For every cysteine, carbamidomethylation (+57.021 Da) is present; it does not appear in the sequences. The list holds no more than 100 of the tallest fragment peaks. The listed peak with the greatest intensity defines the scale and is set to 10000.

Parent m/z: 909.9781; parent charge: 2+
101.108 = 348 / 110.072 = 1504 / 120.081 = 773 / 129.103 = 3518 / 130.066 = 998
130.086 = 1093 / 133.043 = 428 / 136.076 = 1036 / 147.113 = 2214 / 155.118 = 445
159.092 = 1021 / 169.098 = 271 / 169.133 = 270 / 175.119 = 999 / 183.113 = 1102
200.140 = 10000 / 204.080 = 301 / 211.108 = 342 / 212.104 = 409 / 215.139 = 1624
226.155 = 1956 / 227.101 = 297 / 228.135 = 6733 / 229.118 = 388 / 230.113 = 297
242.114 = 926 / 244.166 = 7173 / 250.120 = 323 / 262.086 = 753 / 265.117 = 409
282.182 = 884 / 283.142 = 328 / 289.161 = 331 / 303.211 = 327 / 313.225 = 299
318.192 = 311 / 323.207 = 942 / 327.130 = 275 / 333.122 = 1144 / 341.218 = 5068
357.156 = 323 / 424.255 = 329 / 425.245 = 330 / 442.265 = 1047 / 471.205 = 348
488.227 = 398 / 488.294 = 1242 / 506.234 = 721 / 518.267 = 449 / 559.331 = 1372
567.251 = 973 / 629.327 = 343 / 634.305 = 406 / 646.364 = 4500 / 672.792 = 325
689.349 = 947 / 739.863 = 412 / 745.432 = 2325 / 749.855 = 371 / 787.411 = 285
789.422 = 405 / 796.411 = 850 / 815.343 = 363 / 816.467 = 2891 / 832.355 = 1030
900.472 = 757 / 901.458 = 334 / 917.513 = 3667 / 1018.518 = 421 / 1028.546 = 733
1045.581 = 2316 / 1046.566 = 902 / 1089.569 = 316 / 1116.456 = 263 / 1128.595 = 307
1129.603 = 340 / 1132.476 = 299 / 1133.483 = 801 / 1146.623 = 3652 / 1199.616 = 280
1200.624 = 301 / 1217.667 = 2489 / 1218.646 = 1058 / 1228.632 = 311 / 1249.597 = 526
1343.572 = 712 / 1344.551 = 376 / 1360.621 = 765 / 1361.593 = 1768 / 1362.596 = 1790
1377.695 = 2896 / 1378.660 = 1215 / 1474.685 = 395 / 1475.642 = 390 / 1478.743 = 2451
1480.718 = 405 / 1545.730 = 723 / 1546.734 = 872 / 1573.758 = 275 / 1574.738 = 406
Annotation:
- 147.113: y1 +K
- 303.211: y2 +R
- 488.294: y4 +AN
- 559.331: y5 +A
- 646.364: y6 +S
- 745.432: y7 +V
- 816.467: y8 +A
- 917.513: y9 +T
- 1045.581: y10 +Q
- 1146.623: y11 +T
- 1217.667: y12 +A
- 1377.695: y13 +C
- 689.349: y13²⁺
- 1478.743: y14 +T
- 739.863: y14²⁺
- 796.411: y15²⁺ +L
- 228.135: b2 +NL
- 341.218: b3 +L
- 442.265: b4 +T
- 129.103: y1-H2O
- 130.086: y1-NH3
- 629.327: y6-NH3
- 1028.546: y10-NH3
- 1128.595: y11-H2O
- 1129.603: y11-NH3
- 1200.624: y12-NH3
- 787.411: y15-H2O²⁺
- 211.108: b2-NH3
- 323.207: b3-H2O
- 424.255: b4-H2O
- 425.245: b4-NH3
- 200.140: a2
- 313.225: a3
- 901.458: parent-NH3²⁺
- 212.104: internal TQ-H2O
- 215.139: internal LT
- 230.113: internal TQ
- 262.086: internal TC
- 333.122: internal TCA
- 101.108: Imm-K
- 133.043: Imm-C(cam)
Best hit: NLLTCATQTAVSAANRK [99%]
Modifications: only the fixed ones | Monoisotopic mass: 1817.9418 Da | Intensity explained: 62% | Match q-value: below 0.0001 | Protein: Succinate dehydrogenase [ubiquinone] flavoprotein subunit, mitochondrial (tca-12, A7UWT5) | Residues: 571-587 | Taxon: Neurospora crassa | Measured neutral mass: 1817.942 Da

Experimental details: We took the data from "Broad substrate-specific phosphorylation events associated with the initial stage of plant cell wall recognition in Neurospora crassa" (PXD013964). Taxonomy: Neurospora crassa. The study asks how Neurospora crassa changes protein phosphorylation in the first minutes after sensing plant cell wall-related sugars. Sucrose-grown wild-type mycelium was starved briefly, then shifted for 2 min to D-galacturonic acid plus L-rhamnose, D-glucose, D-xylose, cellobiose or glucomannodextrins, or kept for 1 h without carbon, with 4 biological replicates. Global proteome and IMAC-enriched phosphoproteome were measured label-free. Digested with trypsin. MS used: Q Exactive.